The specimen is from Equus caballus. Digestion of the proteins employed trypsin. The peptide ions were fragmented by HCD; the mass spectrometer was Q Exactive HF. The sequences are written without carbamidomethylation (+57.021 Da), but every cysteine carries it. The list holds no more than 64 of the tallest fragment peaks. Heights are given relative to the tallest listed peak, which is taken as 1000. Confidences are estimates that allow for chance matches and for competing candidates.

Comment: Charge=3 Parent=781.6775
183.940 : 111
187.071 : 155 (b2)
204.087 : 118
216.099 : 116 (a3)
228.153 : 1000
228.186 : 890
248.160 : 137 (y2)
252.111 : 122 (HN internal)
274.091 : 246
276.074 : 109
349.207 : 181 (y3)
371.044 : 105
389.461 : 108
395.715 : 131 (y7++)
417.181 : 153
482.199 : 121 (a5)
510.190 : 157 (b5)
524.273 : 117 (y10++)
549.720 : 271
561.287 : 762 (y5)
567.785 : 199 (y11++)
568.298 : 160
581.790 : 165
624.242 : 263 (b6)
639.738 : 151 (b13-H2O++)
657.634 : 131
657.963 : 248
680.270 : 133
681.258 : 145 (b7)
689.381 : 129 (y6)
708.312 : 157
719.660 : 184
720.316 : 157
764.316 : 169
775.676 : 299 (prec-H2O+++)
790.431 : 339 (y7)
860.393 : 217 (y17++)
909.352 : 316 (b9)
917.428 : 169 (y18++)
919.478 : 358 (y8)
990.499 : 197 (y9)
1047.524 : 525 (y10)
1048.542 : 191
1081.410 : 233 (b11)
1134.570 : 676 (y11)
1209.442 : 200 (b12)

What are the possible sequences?
  AN[Deamidated]GEHNGPMDGQSGAETKPDTTK 0.95

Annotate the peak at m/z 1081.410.
Peak m/z 1081.410 -> b11: the first 11 residues (ANGEHNGPMDG), charge 1+.

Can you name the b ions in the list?
b2, b5, b6, b7, b9, b11 and b12.